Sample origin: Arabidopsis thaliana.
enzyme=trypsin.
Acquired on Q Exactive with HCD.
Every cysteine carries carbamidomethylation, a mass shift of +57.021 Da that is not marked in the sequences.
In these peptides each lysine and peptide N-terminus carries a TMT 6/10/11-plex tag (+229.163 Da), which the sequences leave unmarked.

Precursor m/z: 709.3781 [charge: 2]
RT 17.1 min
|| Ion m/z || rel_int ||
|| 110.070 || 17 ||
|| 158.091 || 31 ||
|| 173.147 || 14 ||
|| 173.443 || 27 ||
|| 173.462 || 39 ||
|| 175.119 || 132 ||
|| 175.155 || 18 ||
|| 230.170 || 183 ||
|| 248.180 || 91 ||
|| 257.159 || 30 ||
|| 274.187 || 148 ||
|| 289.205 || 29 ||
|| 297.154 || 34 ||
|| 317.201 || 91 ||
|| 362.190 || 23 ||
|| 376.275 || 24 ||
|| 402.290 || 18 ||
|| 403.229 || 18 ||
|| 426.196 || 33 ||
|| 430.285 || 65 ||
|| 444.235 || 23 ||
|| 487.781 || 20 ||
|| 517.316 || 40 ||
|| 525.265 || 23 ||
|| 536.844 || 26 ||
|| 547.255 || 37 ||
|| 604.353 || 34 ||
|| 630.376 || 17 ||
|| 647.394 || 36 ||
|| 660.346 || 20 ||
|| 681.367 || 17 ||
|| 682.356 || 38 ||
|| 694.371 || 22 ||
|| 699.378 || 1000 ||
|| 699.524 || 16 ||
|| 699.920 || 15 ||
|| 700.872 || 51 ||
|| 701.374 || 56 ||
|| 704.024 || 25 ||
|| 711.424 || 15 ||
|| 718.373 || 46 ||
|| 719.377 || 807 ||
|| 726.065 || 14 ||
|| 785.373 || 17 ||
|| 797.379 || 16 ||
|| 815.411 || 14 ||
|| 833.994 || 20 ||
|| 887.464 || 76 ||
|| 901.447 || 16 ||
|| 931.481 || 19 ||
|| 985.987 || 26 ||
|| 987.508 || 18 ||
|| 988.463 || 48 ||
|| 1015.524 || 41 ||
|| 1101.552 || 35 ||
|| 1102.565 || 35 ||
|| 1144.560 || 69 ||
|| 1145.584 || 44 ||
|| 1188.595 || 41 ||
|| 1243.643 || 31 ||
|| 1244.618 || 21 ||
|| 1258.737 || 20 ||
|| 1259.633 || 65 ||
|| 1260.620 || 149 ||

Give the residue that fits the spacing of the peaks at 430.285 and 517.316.
The gap comes to 87.031. The residue that fits is serine (S), residue mass 87.032.

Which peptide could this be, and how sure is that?
SLSSDPAQEVR (prob. 99%)

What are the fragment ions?
y(1)-NH3 at 158.091 | y(1) at 175.119 | cleaved tag at 230.170 | y(2)-NH3 at 257.159 | y(2) at 274.187 | a(1) at 289.205 | PAQ internal at 297.154 | b(1) at 317.201 | a(2) at 402.290 | y(3) at 403.229 | PAQE internal at 426.196 | b(2) at 430.285 | b(3) at 517.316 | PAQEV internal at 525.265 | b(4) at 604.353 | y(6)-H2O at 681.367 | y(6)-NH3 at 682.356 | y(6) at 699.378 | b(5) at 719.377 | y(7)-NH3 at 797.379 | b(7) at 887.464 | y(9) at 988.463 | b(8) at 1015.524 | y(10) at 1101.552 | b(9) at 1144.560 | b(10) at 1243.643

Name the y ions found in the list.
y1, y2, y3, y6, y9 and y10.